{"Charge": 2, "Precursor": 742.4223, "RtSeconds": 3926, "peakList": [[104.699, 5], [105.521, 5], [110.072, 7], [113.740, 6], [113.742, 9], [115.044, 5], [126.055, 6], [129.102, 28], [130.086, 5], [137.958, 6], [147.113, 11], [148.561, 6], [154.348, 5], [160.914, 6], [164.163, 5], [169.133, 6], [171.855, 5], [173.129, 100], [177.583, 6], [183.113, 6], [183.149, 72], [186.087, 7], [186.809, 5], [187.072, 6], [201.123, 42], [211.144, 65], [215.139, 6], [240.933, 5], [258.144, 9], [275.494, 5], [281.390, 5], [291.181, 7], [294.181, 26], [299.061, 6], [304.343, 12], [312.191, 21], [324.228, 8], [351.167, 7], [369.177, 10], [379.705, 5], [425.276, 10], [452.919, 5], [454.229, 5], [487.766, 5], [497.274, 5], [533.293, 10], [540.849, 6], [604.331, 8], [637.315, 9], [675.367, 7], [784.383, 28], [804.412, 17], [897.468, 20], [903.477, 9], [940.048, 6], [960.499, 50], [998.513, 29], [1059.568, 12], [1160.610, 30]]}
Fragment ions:
147.113	y1
533.293	y5
604.331	y6
675.367	y7
804.412	y8
903.477	y9
960.499	y10
1059.568	y11
1160.610	y12
211.144	b2
324.228	b3
425.276	b4
129.102	y1-H2O
130.086	y1-NH3
258.144	y2-H2O
183.149	a2
294.181	internal PIT-H2O
312.191	internal PIT
Assignment: LPITVGVEAAGTVEK - 99%
Modifications: none
Chemical formula: C66H114N16O22
Precursor error: +0.5 ppm
Explained intensity: 48%
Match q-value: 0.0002
Precursor neutral mass: 1482.830 Da
Probable second peptide in the scan: TVEGVTLFGTASSSK, charge 2, m/z 742.39; its peaks: b2 201.123, y7 637.315, y8 784.383, y9 897.468, y10 998.513

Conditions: Enzymatic digestion was performed using trypsin. MS/MS acquired on Q Exactive.